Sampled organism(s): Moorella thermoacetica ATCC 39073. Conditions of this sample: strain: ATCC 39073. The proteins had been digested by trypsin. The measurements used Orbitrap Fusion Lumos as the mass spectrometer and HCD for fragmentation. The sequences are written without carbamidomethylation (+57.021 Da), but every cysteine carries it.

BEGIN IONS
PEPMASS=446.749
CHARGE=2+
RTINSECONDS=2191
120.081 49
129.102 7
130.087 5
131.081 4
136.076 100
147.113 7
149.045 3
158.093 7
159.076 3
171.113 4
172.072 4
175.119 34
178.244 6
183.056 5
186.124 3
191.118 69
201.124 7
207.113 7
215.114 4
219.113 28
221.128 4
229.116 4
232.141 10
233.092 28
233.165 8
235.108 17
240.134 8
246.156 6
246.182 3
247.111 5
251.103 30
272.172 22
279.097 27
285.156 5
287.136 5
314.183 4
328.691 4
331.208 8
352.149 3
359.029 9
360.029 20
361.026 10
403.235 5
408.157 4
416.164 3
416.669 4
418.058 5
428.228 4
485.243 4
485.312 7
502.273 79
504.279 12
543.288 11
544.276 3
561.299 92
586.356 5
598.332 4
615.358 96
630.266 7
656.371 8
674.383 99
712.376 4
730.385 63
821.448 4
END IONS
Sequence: AFLGTVER
Confidence: secure
Other candidates: -
PTMs: none
Theoretical neutral mass: 891.4814 Da
Order taken from the database: T5-E7
Assigned peaks:
  120.081 immonium F
  158.093 y1-NH3
  175.119 y1
  191.118 a2
  219.113 b2
  287.136 y2-NH3
  314.183 b3-H2O
  328.691 y6-H2O^2
  504.279 y4
  543.288 y5-H2O
  544.276 y5-NH3
  561.299 y5
  656.371 y6-H2O
  674.383 y6
  821.448 y7
Another precursor seems to contribute: YDLGNVGR, charge 2, m/z 447.23; its peaks: y2 232.141, b2 279.097, y3 331.208, y5 502.273, y6 615.358, y7 730.385